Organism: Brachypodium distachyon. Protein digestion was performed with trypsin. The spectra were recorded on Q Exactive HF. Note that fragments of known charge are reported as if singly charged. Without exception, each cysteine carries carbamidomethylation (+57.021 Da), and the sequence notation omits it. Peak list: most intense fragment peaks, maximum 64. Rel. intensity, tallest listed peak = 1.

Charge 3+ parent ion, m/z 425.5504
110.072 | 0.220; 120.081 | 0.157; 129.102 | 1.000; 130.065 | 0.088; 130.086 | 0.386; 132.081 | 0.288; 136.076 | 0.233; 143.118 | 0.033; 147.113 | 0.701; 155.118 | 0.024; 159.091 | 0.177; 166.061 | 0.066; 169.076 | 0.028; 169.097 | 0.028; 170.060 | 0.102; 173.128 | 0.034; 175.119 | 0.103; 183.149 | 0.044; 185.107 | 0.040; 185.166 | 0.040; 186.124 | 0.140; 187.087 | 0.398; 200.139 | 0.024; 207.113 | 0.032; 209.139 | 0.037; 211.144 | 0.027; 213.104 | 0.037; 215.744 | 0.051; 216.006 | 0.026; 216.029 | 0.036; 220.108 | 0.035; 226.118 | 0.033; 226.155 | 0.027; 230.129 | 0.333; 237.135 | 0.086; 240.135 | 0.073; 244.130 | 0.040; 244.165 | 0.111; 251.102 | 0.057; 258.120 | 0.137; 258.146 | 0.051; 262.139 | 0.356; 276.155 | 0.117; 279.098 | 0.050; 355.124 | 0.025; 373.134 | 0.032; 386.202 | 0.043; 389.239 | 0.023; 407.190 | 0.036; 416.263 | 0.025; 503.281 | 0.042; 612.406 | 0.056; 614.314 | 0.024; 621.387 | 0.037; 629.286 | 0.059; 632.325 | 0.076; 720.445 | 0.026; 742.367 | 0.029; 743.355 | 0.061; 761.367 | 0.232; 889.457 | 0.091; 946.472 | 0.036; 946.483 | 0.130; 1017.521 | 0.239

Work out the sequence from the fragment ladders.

Precursor neutral mass is 1273.629 Da (m/z 425.5504, charge state 3+).

y series read C-terminus first; origin at water plus a proton (19.018):
y1 147.113: +128.095 = K
y2 276.155: +129.042 = E
y3 389.239: +113.084 = L/I
y4 503.281: +114.042 = N
y5 632.325: +129.044 = E
y6 761.367: +129.042 = E
y7 889.457: +128.090 = K
y8 946.483: +57.026 = G
y9 1017.521: +71.038 = A
How far from the last y ion to MH+? 257.12 = possibly A + W, or E + Q

So far the sequence reads {257.12}AGKEENLEK, with masses in place of the unread parts. Leu and Ile weigh the same, so both are written L.

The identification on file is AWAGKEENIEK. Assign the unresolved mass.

Gap 257.12 -> AW (257.116)
The whole peptide comes to 1273.630 Da, against 1273.629 measured.

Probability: 99%
Fragment matches: 129.102: y1-H2O, 147.113: y1, 130.086: y1-NH3, 230.129: a2, 1017.521: y9, 761.367: y6, 159.091: W immonium, 258.120: b2, 946.483: y8, 276.155: y2, 889.457: y7, 632.325: y5, 743.355: y6-H2O, 258.146: y2-H2O, 386.202: int AGKE, 503.281: y4, 373.134: int EEN, 355.124: int EEN-H2O, 614.314: y5-H2O, 389.239: y3